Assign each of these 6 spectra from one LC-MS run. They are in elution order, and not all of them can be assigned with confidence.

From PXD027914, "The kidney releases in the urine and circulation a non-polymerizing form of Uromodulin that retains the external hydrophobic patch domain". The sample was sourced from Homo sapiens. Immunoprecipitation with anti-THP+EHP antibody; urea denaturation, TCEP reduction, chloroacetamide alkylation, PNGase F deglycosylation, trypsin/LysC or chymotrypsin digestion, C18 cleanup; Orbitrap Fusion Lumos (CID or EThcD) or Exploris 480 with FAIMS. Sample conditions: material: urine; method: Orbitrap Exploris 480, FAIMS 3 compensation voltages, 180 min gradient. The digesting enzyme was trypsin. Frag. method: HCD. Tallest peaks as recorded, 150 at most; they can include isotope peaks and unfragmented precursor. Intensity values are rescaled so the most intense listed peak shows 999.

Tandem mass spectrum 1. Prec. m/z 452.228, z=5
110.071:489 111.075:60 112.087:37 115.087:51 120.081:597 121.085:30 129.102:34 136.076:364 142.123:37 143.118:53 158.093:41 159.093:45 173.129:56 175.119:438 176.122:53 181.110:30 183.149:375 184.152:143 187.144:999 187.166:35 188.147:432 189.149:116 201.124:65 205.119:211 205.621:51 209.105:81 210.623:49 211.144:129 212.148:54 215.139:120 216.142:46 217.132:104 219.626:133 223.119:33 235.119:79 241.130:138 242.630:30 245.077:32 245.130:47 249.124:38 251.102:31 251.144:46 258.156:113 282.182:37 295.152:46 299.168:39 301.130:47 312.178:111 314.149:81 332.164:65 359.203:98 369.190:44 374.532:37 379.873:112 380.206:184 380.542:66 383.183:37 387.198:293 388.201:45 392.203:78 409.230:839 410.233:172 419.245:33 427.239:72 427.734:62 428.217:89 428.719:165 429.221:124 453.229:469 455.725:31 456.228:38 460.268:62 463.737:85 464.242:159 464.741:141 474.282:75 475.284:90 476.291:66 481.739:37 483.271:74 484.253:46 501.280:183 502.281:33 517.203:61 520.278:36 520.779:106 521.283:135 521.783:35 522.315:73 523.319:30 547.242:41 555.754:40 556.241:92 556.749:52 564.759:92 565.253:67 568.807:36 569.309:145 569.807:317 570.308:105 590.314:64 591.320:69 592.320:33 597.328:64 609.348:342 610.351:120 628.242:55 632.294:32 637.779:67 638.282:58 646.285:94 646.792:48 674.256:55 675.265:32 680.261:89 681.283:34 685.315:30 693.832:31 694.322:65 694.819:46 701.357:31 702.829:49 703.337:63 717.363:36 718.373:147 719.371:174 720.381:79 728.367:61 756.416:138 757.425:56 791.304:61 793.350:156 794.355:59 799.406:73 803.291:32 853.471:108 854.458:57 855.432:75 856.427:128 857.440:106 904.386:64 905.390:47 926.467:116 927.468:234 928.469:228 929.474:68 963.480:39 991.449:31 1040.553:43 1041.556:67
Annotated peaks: y1 +R 175.119, y2 +H 312.178, y3 +P 409.230, y3²⁺ 205.119, y4 +L 522.315, y5 +S 609.348, y6 +F 756.416, y7 +P 853.471, y7²⁺ 427.239, y17³⁺ 719.371, b2 +TR 258.156, b3 +E 387.198, b4 +P 484.253, b4²⁺ 242.630, b8 991.449, b9²⁺ +H 564.759, b10²⁺ +Y 646.285, b11²⁺ +L 702.829, y1-NH3 158.093, y2-NH3 295.152, y3-NH3 392.203, b2-NH3 241.130, b3-H2O 369.190, b9-H2O²⁺ 555.754, b9-NH3²⁺ 556.241, b10-NH3²⁺ 637.779, b11-H2O²⁺ 693.832, b11-NH3²⁺ 694.322, a3 359.203, SL-CO internal 173.129, LP-CO internal 183.149, SL internal 201.124, LP internal 211.144, PF-CO internal 217.132, PH internal 235.119, PF internal 245.130, YH internal 301.130, DTYH internal 517.203, imm. H 110.071, imm. R-NH3 112.087, imm. F 120.081, imm. Y 136.076, imm. H iso1 111.075, imm. F iso1 121.085, y1 iso1 176.122, y3²⁺ iso1 205.621, b3 iso1 388.201, y3 iso1 410.233, y4 iso1 523.319, y5 iso1 610.351, b10-NH3²⁺ iso1 638.282, b10²⁺ iso1 646.792, b11-NH3²⁺ iso1 694.819, b11²⁺ iso1 703.337, y6 iso1 757.425
Candidate: TREPQDTYHYLPFSLPHR
Confidence: 0.99
Matched intensity: 45%; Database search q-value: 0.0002; Species: Homo sapiens; Observed mass: 2256.104 Da; Specificity: one end was not made by the enzyme

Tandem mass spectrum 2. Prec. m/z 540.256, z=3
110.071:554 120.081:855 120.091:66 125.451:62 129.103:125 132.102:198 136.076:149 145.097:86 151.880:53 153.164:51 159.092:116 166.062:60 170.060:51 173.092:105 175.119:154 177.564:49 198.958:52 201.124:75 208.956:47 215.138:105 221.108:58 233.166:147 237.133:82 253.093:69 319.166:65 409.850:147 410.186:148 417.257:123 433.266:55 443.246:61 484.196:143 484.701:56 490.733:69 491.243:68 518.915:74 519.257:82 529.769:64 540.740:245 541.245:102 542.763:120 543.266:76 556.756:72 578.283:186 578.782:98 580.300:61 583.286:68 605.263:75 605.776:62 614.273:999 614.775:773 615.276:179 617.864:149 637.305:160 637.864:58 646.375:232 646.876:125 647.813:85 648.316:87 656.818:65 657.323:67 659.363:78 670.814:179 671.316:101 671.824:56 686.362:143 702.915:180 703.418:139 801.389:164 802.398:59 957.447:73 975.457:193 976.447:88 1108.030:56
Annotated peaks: y1 +L 132.102, b3 +FLR 417.257, b6 +PGD 686.362, b7 +D 801.389, b9 +SS 975.457, b10²⁺ +H 556.756, b11²⁺ +D 614.273, b12²⁺ +L 670.814, y2-CH4SO 215.138, b9-H2O 957.447, b11-H2O²⁺ 605.263, a2 233.166, HD internal 253.093, imm. H 110.071, imm. F 120.081, b11²⁺ iso1 614.775, b11²⁺ iso2 615.276, b12²⁺ iso1 671.316, b12²⁺ iso2 671.824, b7 iso1 802.398
Candidate: FLRPGDDSSHDLM[Oxidation]L
Confidence: 0.99
Matched intensity: 50%; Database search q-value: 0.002; Species: Homo sapiens; Observed mass: 1617.746 Da; Specificity: one end was not made by the enzyme

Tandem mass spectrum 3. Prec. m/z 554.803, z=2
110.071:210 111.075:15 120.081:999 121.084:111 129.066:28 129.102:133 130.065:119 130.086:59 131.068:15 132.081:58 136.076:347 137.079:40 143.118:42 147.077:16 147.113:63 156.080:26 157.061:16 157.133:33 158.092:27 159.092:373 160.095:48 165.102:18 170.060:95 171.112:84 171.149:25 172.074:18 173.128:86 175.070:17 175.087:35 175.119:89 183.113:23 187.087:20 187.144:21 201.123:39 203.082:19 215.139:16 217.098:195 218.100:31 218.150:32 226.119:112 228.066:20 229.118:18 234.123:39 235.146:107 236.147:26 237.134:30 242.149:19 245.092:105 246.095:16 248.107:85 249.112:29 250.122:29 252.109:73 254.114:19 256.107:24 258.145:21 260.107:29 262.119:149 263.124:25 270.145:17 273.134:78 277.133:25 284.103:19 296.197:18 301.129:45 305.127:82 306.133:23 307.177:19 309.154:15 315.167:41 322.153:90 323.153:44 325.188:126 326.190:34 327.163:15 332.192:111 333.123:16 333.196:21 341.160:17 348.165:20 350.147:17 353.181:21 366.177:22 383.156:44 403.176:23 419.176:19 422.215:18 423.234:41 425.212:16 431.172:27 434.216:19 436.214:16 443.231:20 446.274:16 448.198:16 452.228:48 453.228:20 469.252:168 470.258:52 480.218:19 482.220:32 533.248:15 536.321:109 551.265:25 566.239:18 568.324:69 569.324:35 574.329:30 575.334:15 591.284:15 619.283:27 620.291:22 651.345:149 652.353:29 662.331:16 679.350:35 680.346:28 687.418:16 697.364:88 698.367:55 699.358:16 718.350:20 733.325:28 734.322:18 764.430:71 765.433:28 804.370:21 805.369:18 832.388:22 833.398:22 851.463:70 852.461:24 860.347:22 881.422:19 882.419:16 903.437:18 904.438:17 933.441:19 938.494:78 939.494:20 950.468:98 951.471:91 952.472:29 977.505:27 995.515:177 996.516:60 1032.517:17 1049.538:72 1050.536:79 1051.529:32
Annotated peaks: y1 +R 175.119, y3 +TF 423.234, y4 +I 536.321, y5 +D 651.345, y6 +L 764.430, y7 +S 851.463, y8 +S 938.494, y9 +G 995.515, b2 +LG 171.112, b3 +S 258.145, y1-NH3 158.092, y9-H2O 977.505, b4-H2O 327.163, a2 143.118, imm. F 120.081, imm. F iso1 121.084, y5 iso1 652.353, y6 iso1 765.433, y7 iso1 852.461, y8 iso1 939.494, y9 iso1 996.516
Candidate: LGSSLDITFR
Confidence: 0.99
Matched intensity: 28%; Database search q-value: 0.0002; Species: Homo sapiens; Observed mass: 1107.591 Da; Specificity: one end was not made by the enzyme

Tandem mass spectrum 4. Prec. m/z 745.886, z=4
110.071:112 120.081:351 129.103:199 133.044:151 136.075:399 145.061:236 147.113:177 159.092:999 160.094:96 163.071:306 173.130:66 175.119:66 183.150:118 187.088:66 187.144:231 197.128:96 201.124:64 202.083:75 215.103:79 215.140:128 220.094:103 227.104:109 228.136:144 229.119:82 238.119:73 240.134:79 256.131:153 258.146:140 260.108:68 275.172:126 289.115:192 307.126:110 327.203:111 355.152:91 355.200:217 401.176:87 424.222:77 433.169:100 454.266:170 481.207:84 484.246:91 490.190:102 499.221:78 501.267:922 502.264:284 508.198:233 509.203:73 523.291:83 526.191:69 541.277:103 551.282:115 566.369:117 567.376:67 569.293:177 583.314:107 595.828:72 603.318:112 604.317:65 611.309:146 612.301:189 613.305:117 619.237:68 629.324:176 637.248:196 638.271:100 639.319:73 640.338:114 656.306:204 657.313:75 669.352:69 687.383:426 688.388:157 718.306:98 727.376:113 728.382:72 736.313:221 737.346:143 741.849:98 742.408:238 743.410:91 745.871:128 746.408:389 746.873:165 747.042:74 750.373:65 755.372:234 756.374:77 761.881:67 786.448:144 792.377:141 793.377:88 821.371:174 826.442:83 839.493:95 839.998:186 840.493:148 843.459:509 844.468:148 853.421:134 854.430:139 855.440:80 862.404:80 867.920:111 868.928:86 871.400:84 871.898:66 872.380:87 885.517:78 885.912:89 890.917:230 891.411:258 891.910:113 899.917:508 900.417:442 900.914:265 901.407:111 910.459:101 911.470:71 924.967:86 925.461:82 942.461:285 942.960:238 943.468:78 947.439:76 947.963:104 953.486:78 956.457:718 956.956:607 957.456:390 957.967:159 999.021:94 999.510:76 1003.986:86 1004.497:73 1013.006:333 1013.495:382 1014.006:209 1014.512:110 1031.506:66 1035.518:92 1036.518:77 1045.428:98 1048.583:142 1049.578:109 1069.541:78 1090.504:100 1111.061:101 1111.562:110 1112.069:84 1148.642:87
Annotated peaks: y1 +K 147.113, y2 +Q 275.172, y4 +PE 501.267, y5 +Q 629.324, y6 +L 742.408, y7 +T 843.459, b7 821.371, b9 +PI 1031.506, b13²⁺ 741.849, b14²⁺ +T 792.377, b16²⁺ +GT 871.400, b17²⁺ +G 899.917, b18²⁺ +L 956.457, b19²⁺ +L 1013.006, b20²⁺ +L 1069.541, y1-H2O 129.103, y2-NH3 258.146, y4-NH3 484.246, y5-H2O 611.309, y5-NH3 612.301, y7-NH3 826.442, b9-H2O 1013.495, b16-H2O²⁺ 862.404, b17-H2O²⁺ 890.917, b18-H2O²⁺ 947.439, b19-H2O²⁺ 1003.986, b21-H2O²⁺ 1111.061, imm. H 110.071, y5-NH3 iso1 613.305, y6 iso1 743.410, y7 iso1 844.468, b16²⁺ iso1 871.898, b17-H2O²⁺ iso1 891.411, b17-H2O²⁺ iso2 891.910, b17²⁺ iso1 900.417, b17²⁺ iso2 900.914, b18²⁺ iso1 956.956, b18²⁺ iso2 957.456, b19-H2O²⁺ iso1 1004.497, b21-H2O²⁺ iso1 1111.562, b21-H2O²⁺ iso2 1112.069
Candidate: RMELSM[Oxidation]GPIQAN[Deamidated]HTGTGLLLTLQPEQK
Confidence: 0.70
Other possibilities: RMELSM[Oxidation]GPIQ[Deamidated]ANHTGTGLLLTLQPEQK (0.20); RM[Oxidation]ELSMGPIQ[Deamidated]ANHTGTGLLLTLQPEQK (0.05)
The peaks do not settle the modification site.
Species: Homo sapiens; Observed mass: 2979.515 Da

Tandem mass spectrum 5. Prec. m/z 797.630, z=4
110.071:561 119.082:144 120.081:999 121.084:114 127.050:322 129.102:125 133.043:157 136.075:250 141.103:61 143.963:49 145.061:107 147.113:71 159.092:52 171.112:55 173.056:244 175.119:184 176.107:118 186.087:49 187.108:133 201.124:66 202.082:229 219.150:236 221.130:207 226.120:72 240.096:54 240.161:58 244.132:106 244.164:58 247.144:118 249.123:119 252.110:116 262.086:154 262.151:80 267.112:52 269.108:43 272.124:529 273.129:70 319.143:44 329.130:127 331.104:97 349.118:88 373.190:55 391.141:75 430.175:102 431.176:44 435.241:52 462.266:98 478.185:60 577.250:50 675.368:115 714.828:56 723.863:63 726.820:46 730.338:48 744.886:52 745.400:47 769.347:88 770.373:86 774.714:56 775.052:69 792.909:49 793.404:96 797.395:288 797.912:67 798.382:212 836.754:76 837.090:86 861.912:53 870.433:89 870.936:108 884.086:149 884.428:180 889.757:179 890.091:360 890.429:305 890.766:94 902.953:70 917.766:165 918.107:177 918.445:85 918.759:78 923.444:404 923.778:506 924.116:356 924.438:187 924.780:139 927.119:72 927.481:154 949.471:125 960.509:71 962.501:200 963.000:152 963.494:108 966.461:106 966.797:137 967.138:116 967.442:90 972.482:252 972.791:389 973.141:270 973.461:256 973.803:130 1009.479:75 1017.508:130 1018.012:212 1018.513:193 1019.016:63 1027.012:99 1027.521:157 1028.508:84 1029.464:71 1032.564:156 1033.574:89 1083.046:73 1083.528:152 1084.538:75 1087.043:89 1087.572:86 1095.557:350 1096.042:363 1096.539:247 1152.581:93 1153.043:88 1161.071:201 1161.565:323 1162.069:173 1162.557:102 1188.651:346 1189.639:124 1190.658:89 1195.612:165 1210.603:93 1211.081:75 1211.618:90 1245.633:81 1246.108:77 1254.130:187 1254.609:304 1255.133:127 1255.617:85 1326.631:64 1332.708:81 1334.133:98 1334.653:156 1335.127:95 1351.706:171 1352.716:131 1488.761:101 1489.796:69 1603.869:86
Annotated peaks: y1 +K 147.113, y11 1188.651, y12 +Y 1351.706, y13 +H 1488.761, y13²⁺ 744.886, y15²⁺ +HN[Deamidated] 870.936, y16²⁺ +L 927.481, y18²⁺ +EA 1027.521, y19²⁺ +H 1096.042, y20²⁺ +M 1161.565, y20³⁺ 774.714, y21²⁺ +V 1211.081, y22²⁺ +S 1254.609, y22³⁺ 836.754, y23²⁺ +C[Carbamidomethyl] 1334.653, y23³⁺ 890.091, y25³⁺ +FT 972.791, b2 +GD 173.056, b3 +V 272.124, y1-H2O 129.102, y2-NH3 187.108, y14-H2O²⁺ 793.404, y19-H2O²⁺ 1087.043, y20-H2O²⁺ 1152.581, y20-NH3²⁺ 1153.043, y22-H2O²⁺ 1245.633, y22-NH3²⁺ 1246.108, a2 145.061, a3 244.132, SI internal 201.124, VF-CO internal 219.150, VF internal 247.144, FT internal 249.123, TC[Carbamidomethyl] internal 262.086, TC[Carbamidomethyl]S-H2O internal 331.104, TC[Carbamidomethyl]S internal 349.118, imm. H 110.071, imm. F 120.081, imm. C(cam) 133.043, imm. Y 136.075, imm. F iso1 121.084, b3 iso1 273.129, y20³⁺ iso1 775.052, y22³⁺ iso1 837.090, y23³⁺ iso1 890.429, y23³⁺ iso2 890.766, y19²⁺ iso1 1096.539, y20²⁺ iso1 1162.069, y12 iso1 1352.716
Candidate: GDVFTC[Carbamidomethyl]SVMHEALHN[Deamidated]HYTQKSISRSPGK
Confidence: 0.70
Other possibilities: GDVFTC[Carbamidomethyl]SVMHEALHNHYTQ[Deamidated]KSISRSPGK (0.05)
The peaks do not settle the modification site.
Observed mass: 3186.491 Da

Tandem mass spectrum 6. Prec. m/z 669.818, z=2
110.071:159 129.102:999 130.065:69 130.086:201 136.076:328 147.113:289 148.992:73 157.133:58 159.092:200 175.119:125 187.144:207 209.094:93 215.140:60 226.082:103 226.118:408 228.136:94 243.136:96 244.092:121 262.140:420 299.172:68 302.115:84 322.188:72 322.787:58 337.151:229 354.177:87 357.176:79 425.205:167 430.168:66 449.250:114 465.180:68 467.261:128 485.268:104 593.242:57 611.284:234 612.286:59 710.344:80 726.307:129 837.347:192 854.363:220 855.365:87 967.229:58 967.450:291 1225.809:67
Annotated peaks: y1 +K 147.113, y2 +D 262.140, y3 +Y 425.205, y4 +W 611.284, y5 +D 726.307, y6 +Q 854.363, y7 +I 967.450, b2 +EN 244.092, b4 +KI 485.268, y1-H2O 129.102, y1-NH3 130.086, y6-NH3 837.347, b2-H2O 226.082, b3-H2O 354.177, b4-H2O 467.261, b6-H2O 710.344, DW internal 302.115, IQD internal 357.176, imm. Y 136.076, imm. W 159.092, y4 iso1 612.286, y6 iso1 855.365
Candidate: ENKIQDWYDK
Confidence: 0.99
Matched intensity: 67%; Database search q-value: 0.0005; Species: Homo sapiens; Observed mass: 1337.621 Da; Specificity: one end was not made by the enzyme